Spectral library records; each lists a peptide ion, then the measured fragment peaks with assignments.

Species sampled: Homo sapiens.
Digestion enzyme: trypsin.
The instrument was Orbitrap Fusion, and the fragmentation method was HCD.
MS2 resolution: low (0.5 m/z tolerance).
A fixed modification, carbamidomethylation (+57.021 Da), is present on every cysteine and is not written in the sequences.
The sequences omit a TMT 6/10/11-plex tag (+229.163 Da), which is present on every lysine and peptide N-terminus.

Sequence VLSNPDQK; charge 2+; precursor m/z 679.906
173.19	8	?
175.23	11	?
176.18	8	?
186.19	8	?
230.22	100	?
248.22	16	?
301.34	39	a1
329.33	53	b1
330.32	8	?
358.41	7	y1-H2O
376.34	22	y1
414.43	7	a2
442.41	33	b2
487.35	17	y2-NH3
504.37	61	y2
505.27	7	y2+i
529.45	24	b3
558.39	8	?
615.54	37	?
616.41	11	?
625.52	8	b4-H2O
643.49	38	b4
648.08	8	?
670.82	7	precursor-H2O²⁺
671.50	12	?
716.48	55	y4
728.53	15	?
815.48	8	?
830.53	15	y5
855.50	40	b6
917.57	28	y6
983.59	8	b7
1001.63	11	?
1030.62	28	y7
1129.72	10	?
1200.76	21	?
1201.74	38	?
1202.73	18	?
1203.75	24	?
1204.76	26	?
Confidence: 99%

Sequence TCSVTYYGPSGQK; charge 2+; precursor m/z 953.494
173.19	10	?
230.22	100	?
287.25	8	?
303.23	13	a1
331.25	26	b1
376.32	42	y1
463.25	12	a2
491.29	22	b2
504.35	12	y2
550.35	22	a3
560.40	8	b3-H2O
561.42	32	y3
578.31	55	b3
648.40	15	y4
649.41	38	a4
659.41	10	b4-H2O
677.39	52	b4
734.46	22	?
745.51	52	y5
750.43	12	a5
760.44	22	b5-H2O
778.45	70	b5
779.51	10	b5+i
802.55	90	y6
803.49	14	y6+i
913.51	24	a6
923.54	28	b6-H2O
941.56	49	b6
944.68	10	precursor-H2O²⁺
965.60	57	y7
966.57	9	y7+i
1076.61	15	a7
1104.58	39	b7
1128.72	20	y8
1161.57	22	b8
1229.75	35	y9
1747.99	8	?
1748.98	17	?
1750.97	13	?
1752.04	16	?
Confidence: 99%